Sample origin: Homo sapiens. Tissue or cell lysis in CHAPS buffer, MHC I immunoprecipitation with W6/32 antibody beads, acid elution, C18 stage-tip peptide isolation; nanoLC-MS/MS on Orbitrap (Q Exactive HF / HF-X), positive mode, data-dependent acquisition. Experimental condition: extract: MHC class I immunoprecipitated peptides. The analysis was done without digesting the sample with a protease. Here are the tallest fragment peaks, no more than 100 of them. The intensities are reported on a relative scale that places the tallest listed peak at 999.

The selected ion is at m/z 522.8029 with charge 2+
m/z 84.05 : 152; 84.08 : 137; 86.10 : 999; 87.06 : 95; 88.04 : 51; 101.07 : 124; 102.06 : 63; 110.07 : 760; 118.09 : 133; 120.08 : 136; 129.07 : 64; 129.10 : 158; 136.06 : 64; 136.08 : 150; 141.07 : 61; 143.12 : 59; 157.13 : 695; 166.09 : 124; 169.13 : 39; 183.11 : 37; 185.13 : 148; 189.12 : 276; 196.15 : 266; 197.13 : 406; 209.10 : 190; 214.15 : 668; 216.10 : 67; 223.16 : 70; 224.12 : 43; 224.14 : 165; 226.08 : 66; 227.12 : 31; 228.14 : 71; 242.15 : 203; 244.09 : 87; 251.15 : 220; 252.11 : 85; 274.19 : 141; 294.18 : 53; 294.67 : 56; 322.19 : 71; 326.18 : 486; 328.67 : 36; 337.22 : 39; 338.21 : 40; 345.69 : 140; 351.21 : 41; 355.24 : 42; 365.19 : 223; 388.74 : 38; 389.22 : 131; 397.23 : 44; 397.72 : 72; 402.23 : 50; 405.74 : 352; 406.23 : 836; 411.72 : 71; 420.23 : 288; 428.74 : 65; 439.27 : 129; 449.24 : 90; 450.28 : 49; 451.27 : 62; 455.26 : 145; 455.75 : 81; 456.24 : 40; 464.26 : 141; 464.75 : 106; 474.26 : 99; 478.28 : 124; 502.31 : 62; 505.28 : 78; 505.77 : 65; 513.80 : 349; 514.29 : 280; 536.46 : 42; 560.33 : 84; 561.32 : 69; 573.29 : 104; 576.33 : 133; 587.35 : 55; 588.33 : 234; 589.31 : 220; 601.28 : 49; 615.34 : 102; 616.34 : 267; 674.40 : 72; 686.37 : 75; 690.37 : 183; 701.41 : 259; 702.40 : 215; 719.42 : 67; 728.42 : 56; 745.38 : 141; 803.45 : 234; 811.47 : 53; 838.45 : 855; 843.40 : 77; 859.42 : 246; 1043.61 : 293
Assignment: QLINHLHAV, 0.99
Molecular formula: C47H77N15O12
Calculated mass: 1043.5876 Da
Share of listed intensity explained: 52%
Bond coverage: 7 of 8
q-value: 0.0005
Taxon: Homo sapiens
Order not fixed by the main ion series: Q1-L2
What each peak is:
84.05 imm. Q-NH3
86.10 imm. L/I
87.06 imm. N
101.07 a(1)
110.07 imm. H
118.09 y(1)
189.12 y(2)
209.10 internal HA
214.15 a(2)
223.16 internal HL-CO
224.12 internal NH-CO
224.14 b(2)-H2O
228.14 internal IN
242.15 b(2)
251.15 internal HL
252.11 internal NH
294.67 b(5)-H2O++
322.19 internal LHA
326.18 y(3)
337.22 b(3)-H2O
338.21 b(3)-NH3
345.69 y(6)++
351.21 b(6)-H2O++
355.24 b(3)
365.19 internal INH
402.23 y(7)++
420.23 b(7)-NH3++
428.74 b(7)++
439.27 y(4)
451.27 b(4)-H2O
455.26 b(8)-H2O++
455.75 b(8)-NH3++
464.26 b(8)++
478.28 internal LINH
513.80 precursor-H2O++
514.29 precursor-NH3++
576.33 y(5)
588.33 b(5)-H2O
589.31 b(5)-NH3
690.37 y(6)
701.41 b(6)-H2O
702.40 b(6)-NH3
719.42 b(6)
803.45 y(7)